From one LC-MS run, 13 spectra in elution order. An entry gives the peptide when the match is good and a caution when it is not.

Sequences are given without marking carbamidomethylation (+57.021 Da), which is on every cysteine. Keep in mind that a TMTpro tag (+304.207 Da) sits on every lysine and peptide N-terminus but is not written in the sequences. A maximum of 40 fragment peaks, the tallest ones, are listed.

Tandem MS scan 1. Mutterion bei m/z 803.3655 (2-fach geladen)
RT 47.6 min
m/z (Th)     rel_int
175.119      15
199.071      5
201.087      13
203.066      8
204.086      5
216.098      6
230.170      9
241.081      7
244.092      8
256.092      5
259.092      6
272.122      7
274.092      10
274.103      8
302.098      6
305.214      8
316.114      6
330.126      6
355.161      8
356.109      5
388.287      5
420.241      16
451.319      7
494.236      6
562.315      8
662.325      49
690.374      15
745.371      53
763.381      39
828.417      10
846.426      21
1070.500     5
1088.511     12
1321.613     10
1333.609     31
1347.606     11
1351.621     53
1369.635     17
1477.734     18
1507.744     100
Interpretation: DAAQSS[Phospho]PAFGDR (85%); alternatively DAAQS[Phospho]SPAFGDR (10%)
The fragments leave the site open.
What each peak is for the first candidate:
175.119,y1
305.214,intact tag
420.241,b1
494.236,y4
562.315,b3
662.325,y6
690.374,b4
846.426,b6-H3PO4
1088.511,y11-H3PO4

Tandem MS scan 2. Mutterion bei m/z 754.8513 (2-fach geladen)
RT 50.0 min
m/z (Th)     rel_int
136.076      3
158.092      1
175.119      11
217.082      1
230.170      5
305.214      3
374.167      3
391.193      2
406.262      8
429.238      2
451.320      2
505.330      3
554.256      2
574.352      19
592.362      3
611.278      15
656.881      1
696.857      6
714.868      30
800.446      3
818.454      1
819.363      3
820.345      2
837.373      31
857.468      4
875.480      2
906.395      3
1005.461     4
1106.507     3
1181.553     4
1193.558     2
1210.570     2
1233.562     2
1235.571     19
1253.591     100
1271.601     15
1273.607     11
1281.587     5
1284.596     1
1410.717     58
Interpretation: TVS[Phospho]PEGYSER (99%)
What each peak is:
136.076,Y immonium
158.092,y1-NH3
175.119,y1
305.214,intact tag
374.167,y3-NH3
391.193,y3
406.262,b1
505.330,b2
554.256,y4
574.352,b3-H3PO4
611.278,y5
800.446,b5-H3PO4
819.363,y7-H2O
820.345,y7-NH3
837.373,y7
857.468,b6-H3PO4
906.395,y8-H3PO4
1005.461,y9-H3PO4

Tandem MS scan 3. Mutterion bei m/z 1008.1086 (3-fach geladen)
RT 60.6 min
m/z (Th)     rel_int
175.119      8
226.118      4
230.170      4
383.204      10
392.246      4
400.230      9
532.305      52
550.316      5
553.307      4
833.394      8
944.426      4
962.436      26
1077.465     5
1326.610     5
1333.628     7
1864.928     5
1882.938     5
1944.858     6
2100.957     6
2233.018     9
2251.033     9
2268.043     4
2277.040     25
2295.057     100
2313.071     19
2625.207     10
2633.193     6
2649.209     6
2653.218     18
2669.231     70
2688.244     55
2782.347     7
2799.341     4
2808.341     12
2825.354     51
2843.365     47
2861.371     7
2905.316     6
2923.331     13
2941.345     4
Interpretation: SGT[Phospho]PPRPGS[Phospho]VTNMQADECTATPQR (45%); alternatively SGT[Phospho]PPRPGSVT[Phospho]NMQADECTATPQR (35%)
The fragments leave the site open.
What each peak is for the first candidate:
175.119,y1
383.204,y3-NH3
392.246,b1
400.230,y3
532.305,b3-H3PO4
833.394,y7
944.426,y8-H2O
962.436,y8
1077.465,y9
1944.858,y18-H3PO4
2100.957,y19-H3PO4
2295.057,y21-H3PO4

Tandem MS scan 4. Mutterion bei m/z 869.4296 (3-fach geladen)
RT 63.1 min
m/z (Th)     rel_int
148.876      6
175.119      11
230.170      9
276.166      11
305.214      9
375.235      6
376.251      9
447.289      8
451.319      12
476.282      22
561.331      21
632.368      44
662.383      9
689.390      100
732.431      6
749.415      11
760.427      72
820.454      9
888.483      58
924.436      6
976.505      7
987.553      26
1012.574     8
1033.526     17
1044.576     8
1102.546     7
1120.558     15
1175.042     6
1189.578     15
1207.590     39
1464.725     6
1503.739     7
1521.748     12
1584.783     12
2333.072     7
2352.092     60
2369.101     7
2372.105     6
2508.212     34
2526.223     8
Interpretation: AAGGAGAQVGGSISSGSS[Phospho]ASSVTVTR (60%); alternatively AAGGAGAQVGGSISSGS[Phospho]SASSVTVTR (40%)
The fragments leave the site open.
What each peak is for the first candidate:
175.119,y1
276.166,y2
305.214,intact tag
375.235,y3
376.251,b1
447.289,b2
476.282,y4
561.331,b4
632.368,b5
662.383,y6
689.390,b6
732.431,a7
749.415,y7
760.427,b7
820.454,y8
888.483,b8
976.505,y10-H3PO4
987.553,b9
1033.526,y11-H3PO4
1044.576,b10
1120.558,y12-H3PO4
1207.590,y13-H3PO4
1464.725,y16-H3PO4
1521.748,y17-H3PO4

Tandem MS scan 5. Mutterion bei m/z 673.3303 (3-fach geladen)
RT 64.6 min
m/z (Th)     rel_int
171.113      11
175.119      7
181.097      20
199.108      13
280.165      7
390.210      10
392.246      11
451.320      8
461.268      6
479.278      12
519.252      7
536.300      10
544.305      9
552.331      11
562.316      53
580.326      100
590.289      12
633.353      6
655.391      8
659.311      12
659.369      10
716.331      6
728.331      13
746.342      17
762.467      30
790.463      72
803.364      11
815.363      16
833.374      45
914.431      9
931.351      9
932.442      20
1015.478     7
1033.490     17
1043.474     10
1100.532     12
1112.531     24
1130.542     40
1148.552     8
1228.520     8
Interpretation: SSTPLPTVSSS[Phospho]AENTR (95%)
What each peak is:
171.113,int. TP-CO
175.119,y1
181.097,int. TP-H2O
199.108,int. TP
390.210,y3
392.246,b1
461.268,b2-H2O
479.278,b2
519.252,y4
552.331,a3
562.316,b3-H2O
580.326,b3
590.289,y5
659.311,y6-H3PO4
659.369,b4-H2O
746.342,y7-H3PO4
762.467,a5
790.463,b5
833.374,y8-H3PO4
931.351,y8
932.442,y9-H3PO4
1033.490,y10-H3PO4
1130.542,y11-H3PO4
1228.520,y11

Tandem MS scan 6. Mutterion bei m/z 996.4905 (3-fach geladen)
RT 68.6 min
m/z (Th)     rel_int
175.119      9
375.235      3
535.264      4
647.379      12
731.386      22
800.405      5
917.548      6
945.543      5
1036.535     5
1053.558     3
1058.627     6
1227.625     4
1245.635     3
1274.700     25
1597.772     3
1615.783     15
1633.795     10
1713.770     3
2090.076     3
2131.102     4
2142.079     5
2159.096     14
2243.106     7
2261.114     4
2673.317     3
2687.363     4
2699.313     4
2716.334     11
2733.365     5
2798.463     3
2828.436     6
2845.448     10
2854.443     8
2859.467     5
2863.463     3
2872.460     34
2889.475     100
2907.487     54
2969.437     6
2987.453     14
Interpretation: RADANLLTDTGTESSPRS[Phospho]PVCSLR (85%)
What each peak is:
175.119,y1
375.235,y3
535.264,y4
647.379,b3
731.386,y6
800.405,y7-H3PO4
917.548,a6
945.543,b6
1036.535,b17-H2O++
1053.558,y9-H3PO4
1058.627,b7
1227.625,y11-H3PO4
1274.700,b9
1615.783,y15-H3PO4
1713.770,y15
2090.076,b17
2159.096,b18-H3PO4
2243.106,y21-H3PO4
2987.453,precursor

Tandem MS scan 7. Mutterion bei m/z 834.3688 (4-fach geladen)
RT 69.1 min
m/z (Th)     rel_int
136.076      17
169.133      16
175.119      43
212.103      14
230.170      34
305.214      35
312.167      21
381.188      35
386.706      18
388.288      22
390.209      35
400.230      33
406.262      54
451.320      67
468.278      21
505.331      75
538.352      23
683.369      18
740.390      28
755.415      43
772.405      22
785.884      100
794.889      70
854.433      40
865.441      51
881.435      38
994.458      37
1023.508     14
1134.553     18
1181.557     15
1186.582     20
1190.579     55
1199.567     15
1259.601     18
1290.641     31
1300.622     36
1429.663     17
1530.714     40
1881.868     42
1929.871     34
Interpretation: TVM[Oxidation]DGGLES[Phospho]DGPNMTENGLEDESRPQR (75%); alternatively TVMDGGLES[Phospho]DGPNM[Oxidation]TENGLEDESRPQR (10%); alternatively TVM[Oxidation]DGGLESDGPNMT[Phospho]ENGLEDESRPQR (5%)
The fragments leave the site open.
What each peak is for the first candidate:
175.119,y1
305.214,intact tag
386.706,y6++
400.230,y3
406.262,b1
505.331,b2
772.405,y6
881.435,b6
1186.582,y10
1300.622,y11
1429.663,y12
1530.714,y13
1929.871,y17

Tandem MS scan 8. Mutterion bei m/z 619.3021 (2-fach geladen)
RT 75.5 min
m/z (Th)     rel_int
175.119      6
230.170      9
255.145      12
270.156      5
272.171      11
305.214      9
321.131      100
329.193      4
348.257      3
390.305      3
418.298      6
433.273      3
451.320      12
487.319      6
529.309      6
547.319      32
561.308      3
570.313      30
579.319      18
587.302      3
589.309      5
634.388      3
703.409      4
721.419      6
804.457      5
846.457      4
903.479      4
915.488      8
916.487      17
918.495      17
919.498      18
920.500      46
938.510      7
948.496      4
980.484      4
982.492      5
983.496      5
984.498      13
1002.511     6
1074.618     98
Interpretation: LS[Phospho]FSM[Oxidation]PR (80%); alternatively LSFS[Phospho]M[Oxidation]PR (10%)
The fragments leave the site open.
What each peak is for the first candidate:
175.119,y1
255.145,y2-NH3
272.171,y2
305.214,intact tag
390.305,a1
418.298,b1
487.319,b2-H3PO4
570.313,precursor-H3PO4++
587.302,precursor-CH4SO++
589.309,y5-CH4SO
634.388,b3-H3PO4
721.419,b4-H3PO4

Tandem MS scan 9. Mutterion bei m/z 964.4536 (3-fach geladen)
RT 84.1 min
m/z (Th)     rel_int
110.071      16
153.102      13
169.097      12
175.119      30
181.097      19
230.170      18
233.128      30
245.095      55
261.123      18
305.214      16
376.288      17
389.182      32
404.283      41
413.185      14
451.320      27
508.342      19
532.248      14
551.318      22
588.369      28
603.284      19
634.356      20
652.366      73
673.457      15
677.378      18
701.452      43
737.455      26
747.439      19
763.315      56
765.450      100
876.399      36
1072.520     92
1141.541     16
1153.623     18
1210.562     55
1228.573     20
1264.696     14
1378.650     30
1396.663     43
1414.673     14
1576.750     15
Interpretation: VM[Oxidation]TIPYQPM[Oxidation]PASS[Phospho]PVICAGGQDR (95%)
What each peak is:
169.097,int. PA
175.119,y1
233.128,int. PY-CO
245.095,int. PM[Oxidation]
261.123,int. PY
305.214,intact tag
376.288,a1
389.182,int. PYQ
404.283,b1
413.185,int. PM[Oxidation]PA
532.248,y5
551.318,b2
588.369,b3-CH4SO
603.284,y6
634.356,b3-H2O
652.366,b3
701.452,b4-CH4SO
737.455,a4
747.439,b4-H2O
763.315,y7
765.450,b4
876.399,y8
1072.520,y10
1141.541,y11-H3PO4
1153.623,b7
1228.573,y12-H3PO4
1396.663,y14-H3PO4

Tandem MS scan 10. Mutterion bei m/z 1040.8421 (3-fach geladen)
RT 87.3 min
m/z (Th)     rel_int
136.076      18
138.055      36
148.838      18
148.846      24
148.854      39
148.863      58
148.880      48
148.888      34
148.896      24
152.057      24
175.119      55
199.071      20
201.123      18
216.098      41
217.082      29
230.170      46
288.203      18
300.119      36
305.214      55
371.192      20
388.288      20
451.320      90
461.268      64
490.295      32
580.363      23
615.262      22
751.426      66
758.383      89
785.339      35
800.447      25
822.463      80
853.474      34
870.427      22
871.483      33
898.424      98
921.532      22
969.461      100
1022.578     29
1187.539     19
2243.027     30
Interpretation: SS[Phospho]PEIAPSDVTDESEAVTVAGNEK (85%)
What each peak is:
199.071,int. TD-H2O
201.123,int. VT
217.082,int. TD
300.119,int. PSD
305.214,intact tag
451.320,y1
461.268,y6++
580.363,y2
615.262,int. PSDVTD
751.426,y4
785.339,b4
800.447,b5-H3PO4
822.463,y5
870.427,a5
871.483,b6-H3PO4
898.424,b5
921.532,y6
969.461,b6
1022.578,y7

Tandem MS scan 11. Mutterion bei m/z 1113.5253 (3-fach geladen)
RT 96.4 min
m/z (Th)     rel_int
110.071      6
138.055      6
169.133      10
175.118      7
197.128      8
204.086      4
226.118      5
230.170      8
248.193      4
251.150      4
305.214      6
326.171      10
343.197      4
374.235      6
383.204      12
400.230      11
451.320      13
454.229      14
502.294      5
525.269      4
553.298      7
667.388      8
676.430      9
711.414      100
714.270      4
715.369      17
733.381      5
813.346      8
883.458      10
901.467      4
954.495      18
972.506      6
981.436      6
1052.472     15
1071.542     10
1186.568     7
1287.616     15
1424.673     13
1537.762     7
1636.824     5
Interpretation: S[Phospho]QSGS[Phospho]PAAPVEQVVIHTDTSGDPTLPQR (65%); alternatively SQS[Phospho]GS[Phospho]PAAPVEQVVIHTDTSGDPTLPQR (20%); alternatively S[Phospho]QS[Phospho]GSPAAPVEQVVIHTDTSGDPTLPQR (15%)
The fragments leave the site open.
What each peak is for the first candidate:
110.071,H immonium
169.133,int. PV-CO
175.118,y1
197.128,int. PV
226.118,int. PQ
251.150,int. IH
305.214,intact tag
326.171,int. PVE
383.204,y3-NH3
400.230,y3
454.229,int. PVEQ
502.294,b2-H3PO4
553.298,int. PVEQV
711.414,y6
813.346,b5-H3PO4
883.458,y8
981.436,b7-H3PO4
1052.472,b8-H3PO4
1071.542,y10
1186.568,y11
1287.616,y12
1424.673,y13
1537.762,y14
1636.824,y15

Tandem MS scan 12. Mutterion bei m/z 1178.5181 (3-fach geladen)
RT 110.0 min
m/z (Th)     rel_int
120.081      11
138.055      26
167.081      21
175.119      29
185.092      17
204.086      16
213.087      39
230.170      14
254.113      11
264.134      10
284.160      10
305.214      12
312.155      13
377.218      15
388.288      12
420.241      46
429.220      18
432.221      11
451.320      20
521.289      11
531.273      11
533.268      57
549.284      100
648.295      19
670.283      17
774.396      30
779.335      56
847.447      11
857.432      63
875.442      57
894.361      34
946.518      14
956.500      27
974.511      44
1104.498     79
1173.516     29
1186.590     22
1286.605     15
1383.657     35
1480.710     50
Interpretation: DEPQTVPDVPSFGDS[Phospho]PPLS[Phospho]PIDMDTQER (80%); alternatively DEPQTVPDVPS[Phospho]FGDSPPLS[Phospho]PIDMDTQER (20%)
The fragments leave the site open.
What each peak is for the first candidate:
120.081,F immonium
167.081,int. PS-H2O
175.119,y1
185.092,int. PS
213.087,int. PD
284.160,int. VPS
305.214,intact tag
312.155,int. VPD
420.241,b1
432.221,y3
521.289,a2
531.273,b2-H2O
533.268,y4
549.284,b2
648.295,y5
774.396,b4
779.335,y6
847.447,a5
857.432,b5-H2O
875.442,b5
894.361,y7
946.518,a6
956.500,b6-H2O
974.511,b6
1104.498,y9
1173.516,y10-H3PO4
1186.590,b8
1286.605,y11-H3PO4
1383.657,y12-H3PO4
1480.710,y13-H3PO4

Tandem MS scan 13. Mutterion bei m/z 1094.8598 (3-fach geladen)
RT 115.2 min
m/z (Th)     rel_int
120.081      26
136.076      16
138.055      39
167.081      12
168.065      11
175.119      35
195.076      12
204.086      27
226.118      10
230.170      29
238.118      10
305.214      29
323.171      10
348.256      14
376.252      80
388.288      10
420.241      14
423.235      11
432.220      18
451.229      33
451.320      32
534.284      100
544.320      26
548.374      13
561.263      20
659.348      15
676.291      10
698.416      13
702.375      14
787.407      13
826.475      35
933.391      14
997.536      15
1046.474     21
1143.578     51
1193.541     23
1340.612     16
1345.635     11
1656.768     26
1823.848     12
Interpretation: APPQQPS[Phospho]PATTPSAVQFFLQEDEGAER (80%); alternatively APPQQPSPATT[Phospho]PSAVQFFLQEDEGAER (5%)
The fragments leave the site open.
What each peak is for the first candidate:
120.081,F immonium
175.119,y1
305.214,intact tag
323.171,int. PPQ
348.256,a1
376.252,b1
432.220,y4
451.229,int. PPQQ
561.263,y5
676.291,y6
698.416,b4
826.475,b5
933.391,y8
1046.474,y9
1193.541,y10
1340.612,y11

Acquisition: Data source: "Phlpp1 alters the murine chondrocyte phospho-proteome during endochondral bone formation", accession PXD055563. Source species: Mus musculus. Protein digestion was performed with trypsin. Note that the instrument was Orbitrap Fusion Lumos.